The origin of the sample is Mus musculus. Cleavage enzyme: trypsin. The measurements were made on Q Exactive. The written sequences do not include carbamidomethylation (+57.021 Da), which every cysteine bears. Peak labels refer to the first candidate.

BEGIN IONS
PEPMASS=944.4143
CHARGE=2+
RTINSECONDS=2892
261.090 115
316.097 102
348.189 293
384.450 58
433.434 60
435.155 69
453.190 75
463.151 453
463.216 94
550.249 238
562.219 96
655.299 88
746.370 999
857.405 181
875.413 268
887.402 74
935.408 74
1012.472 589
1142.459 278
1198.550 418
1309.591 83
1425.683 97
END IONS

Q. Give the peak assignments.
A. 746.37 y8 | 1012.47 y10 | 463.15 b4 | 1198.55 y11 | 348.19 y4 | 1142.46 b9 | 875.41 y9 | 550.25 y6 | 857.41 y9-H2O | 261.09 int ME | 316.10 b3-H2O | 1425.68 y13 | 562.22 b5 | 463.22 y5 | 655.30 y12-NH3++ | 1309.59 y12-NH3 | 453.19 int WHE | 935.41 precursor-H2O++ | 435.16 a4

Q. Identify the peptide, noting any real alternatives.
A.
1) DSMEVQWHEPVSDGGSK [0.99]